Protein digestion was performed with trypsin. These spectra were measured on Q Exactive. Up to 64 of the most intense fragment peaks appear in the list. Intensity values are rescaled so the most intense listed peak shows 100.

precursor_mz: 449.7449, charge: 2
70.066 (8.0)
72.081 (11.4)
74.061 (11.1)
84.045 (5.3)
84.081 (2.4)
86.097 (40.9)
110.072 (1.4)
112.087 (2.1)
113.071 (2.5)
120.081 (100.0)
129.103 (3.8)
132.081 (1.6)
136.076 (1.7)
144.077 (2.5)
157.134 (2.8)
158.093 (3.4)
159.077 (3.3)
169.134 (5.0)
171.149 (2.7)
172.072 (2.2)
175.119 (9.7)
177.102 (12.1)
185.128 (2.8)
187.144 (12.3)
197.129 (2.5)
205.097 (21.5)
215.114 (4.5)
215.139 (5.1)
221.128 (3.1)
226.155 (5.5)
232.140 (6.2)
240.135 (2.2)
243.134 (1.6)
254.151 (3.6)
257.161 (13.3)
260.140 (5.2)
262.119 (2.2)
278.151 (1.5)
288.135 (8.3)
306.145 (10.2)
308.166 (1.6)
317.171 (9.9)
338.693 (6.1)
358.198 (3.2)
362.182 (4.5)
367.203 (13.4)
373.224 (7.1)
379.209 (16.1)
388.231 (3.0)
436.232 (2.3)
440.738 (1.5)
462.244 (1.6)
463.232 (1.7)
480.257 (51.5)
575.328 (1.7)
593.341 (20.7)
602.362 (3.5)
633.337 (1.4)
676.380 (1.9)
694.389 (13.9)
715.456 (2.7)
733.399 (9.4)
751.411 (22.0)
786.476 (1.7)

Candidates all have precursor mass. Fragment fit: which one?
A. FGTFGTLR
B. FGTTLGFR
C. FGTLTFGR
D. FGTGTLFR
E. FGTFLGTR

The peptide is FGTLTFGR (C). A count of matched b and y ions gives 6 for A, 7 for B, 9 for C, 6 for D and 6 for E.

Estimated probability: 0.99
Annotation:
- 120.08: imm F
- 480.26: y4
- 86.10: imm L/I
- 751.41: y7
- 205.10: b2
- 593.34: y5
- 379.21: y3
- 694.39: y6
- 367.20: y7-H2O++
- 187.14: int TL-CO
- 177.10: a2
- 74.06: imm T
- 306.15: b3
- 175.12: y1
- 733.40: y7-H2O
- 288.14: b3-H2O
- 232.14: y2
- 338.69: y6-H2O++
- 215.14: int TL
- 215.11: y2-NH3
- 362.18: y3-NH3
- 158.09: y1-NH3
- 159.08: int GT
- 197.13: int TL-H2O
- 112.09: imm R-NH3
- 676.38: y6-H2O
- 575.33: y5-H2O
- 463.23: y4-NH3
- 462.24: y4-H2O
- 278.15: a3
- 440.74: parent-H2O++